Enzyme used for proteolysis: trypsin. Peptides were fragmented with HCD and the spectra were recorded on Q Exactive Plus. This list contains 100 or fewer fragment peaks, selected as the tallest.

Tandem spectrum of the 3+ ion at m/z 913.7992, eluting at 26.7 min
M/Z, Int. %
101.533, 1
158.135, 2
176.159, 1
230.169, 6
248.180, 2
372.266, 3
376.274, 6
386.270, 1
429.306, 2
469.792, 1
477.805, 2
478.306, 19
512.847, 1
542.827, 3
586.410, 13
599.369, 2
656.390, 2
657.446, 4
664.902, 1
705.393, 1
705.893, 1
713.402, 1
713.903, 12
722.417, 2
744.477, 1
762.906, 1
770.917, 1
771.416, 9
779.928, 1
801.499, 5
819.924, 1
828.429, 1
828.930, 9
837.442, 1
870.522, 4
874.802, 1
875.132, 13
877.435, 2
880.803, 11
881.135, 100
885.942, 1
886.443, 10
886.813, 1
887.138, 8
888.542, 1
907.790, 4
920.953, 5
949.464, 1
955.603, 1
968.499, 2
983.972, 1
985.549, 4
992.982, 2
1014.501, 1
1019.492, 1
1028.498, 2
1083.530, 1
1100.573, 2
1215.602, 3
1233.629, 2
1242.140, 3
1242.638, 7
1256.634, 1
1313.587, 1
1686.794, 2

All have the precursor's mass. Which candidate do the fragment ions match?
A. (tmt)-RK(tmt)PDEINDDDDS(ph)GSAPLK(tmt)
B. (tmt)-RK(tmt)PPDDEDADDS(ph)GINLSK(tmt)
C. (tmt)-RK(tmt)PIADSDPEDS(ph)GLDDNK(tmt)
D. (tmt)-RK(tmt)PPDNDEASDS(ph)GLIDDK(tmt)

Final answer: A, (tmt)-RK(tmt)PDEINDDDDS(ph)GSAPLK(tmt).

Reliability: confident, 99%
Peaks accounted for: whole tag 230.17, b_2^2 372.27, y_1 376.27, b_1 386.27, b_4-NH3^2 469.79, b_4^2 478.31, b_5^2 542.83, y_3 586.41, b_6^2 599.37, b_7^2 656.39, y_4 657.45, b_8-NH3^2 705.39, b_8-NH3^2 M+1 705.89, b_8^2 713.90, y_5 744.48, b_9-NH3^2 762.91, b_9^2 771.42, y_6 801.50, b_10-H2O^2 819.92, b_10^2 828.93, y_7-H3PO4 870.52, b_11-H2O^2 877.44, p-H3PO4^3 881.14, b_11^2 886.44, p-H2O^3 907.79, b_12-H3PO4^2 920.95, b_13-H3PO4^2 949.46, b_4 955.60, y_7 968.50, y_8-H3PO4 985.55, b_14-H3PO4^2 992.98, b_15-H3PO4^2 1028.50, y_8 1083.53, y_9-H3PO4 1100.57, y_10-H3PO4 1215.60, y_10 1313.59, y_14-H3PO4 1686.79